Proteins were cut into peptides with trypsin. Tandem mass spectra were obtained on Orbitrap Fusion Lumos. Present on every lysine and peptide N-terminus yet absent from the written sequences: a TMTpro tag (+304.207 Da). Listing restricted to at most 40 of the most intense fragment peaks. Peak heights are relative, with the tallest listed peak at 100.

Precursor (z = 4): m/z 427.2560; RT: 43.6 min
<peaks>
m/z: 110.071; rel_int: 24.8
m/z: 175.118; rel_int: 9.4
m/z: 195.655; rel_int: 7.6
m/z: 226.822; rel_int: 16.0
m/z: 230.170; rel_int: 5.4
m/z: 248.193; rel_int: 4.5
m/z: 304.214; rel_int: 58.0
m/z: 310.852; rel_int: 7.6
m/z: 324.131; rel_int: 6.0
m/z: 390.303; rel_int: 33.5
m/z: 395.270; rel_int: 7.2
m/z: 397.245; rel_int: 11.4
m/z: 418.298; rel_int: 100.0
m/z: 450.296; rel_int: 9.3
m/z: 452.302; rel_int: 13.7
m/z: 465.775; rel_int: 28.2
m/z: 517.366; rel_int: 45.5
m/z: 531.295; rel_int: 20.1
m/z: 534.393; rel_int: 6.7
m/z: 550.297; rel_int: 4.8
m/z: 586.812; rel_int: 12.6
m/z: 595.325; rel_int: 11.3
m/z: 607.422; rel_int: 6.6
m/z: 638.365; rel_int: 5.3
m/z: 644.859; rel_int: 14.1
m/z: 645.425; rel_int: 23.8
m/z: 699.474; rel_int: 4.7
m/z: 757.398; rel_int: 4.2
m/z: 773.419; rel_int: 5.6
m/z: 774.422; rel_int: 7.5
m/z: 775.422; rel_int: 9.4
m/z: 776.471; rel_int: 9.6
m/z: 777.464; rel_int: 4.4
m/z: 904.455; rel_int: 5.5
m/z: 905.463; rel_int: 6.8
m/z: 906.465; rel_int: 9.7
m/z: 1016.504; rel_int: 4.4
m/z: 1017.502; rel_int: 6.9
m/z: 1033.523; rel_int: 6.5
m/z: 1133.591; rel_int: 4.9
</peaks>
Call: IVQMHAN[+0.9840]KR
ID confidence: confident, 99%
PTMs: deamidation on N7
Calculated mass: 1704.9954 Da
Intensity explained: 73%
Precursor neutral mass: 1704.995 Da
Annotated peaks:
<peaks>
m/z: 110.071; rel_int: 24.8; assignment: immonium H
m/z: 175.118; rel_int: 9.4; assignment: y1
m/z: 195.655; rel_int: 7.6; assignment: none
m/z: 226.822; rel_int: 16.0; assignment: none
m/z: 230.170; rel_int: 5.4; assignment: none
m/z: 248.193; rel_int: 4.5; assignment: none
m/z: 304.214; rel_int: 58.0; assignment: y2++
m/z: 310.852; rel_int: 7.6; assignment: y5+++
m/z: 324.131; rel_int: 6.0; assignment: internal HAN[+0.9840]
m/z: 390.303; rel_int: 33.5; assignment: a1
m/z: 395.270; rel_int: 7.2; assignment: none
m/z: 397.245; rel_int: 11.4; assignment: y4++
m/z: 418.298; rel_int: 100.0; assignment: b1
m/z: 450.296; rel_int: 9.3; assignment: none
m/z: 452.302; rel_int: 13.7; assignment: none
m/z: 465.775; rel_int: 28.2; assignment: y5++
m/z: 517.366; rel_int: 45.5; assignment: b2
m/z: 531.295; rel_int: 20.1; assignment: y6++
m/z: 534.393; rel_int: 6.7; assignment: none
m/z: 550.297; rel_int: 4.8; assignment: b7++
m/z: 586.812; rel_int: 12.6; assignment: y7-NH3++
m/z: 595.325; rel_int: 11.3; assignment: y7++
m/z: 607.422; rel_int: 6.6; assignment: y2
m/z: 638.365; rel_int: 5.3; assignment: none
m/z: 644.859; rel_int: 14.1; assignment: y8++
m/z: 645.425; rel_int: 23.8; assignment: b3
m/z: 699.474; rel_int: 4.7; assignment: none
m/z: 757.398; rel_int: 4.2; assignment: none
m/z: 773.419; rel_int: 5.6; assignment: none
m/z: 774.422; rel_int: 7.5; assignment: none
m/z: 775.422; rel_int: 9.4; assignment: none
m/z: 776.471; rel_int: 9.6; assignment: b4
m/z: 777.464; rel_int: 4.4; assignment: none
m/z: 904.455; rel_int: 5.5; assignment: none
m/z: 905.463; rel_int: 6.8; assignment: none
m/z: 906.465; rel_int: 9.7; assignment: none
m/z: 1016.504; rel_int: 4.4; assignment: none
m/z: 1017.502; rel_int: 6.9; assignment: none
m/z: 1033.523; rel_int: 6.5; assignment: none
m/z: 1133.591; rel_int: 4.9; assignment: none
</peaks>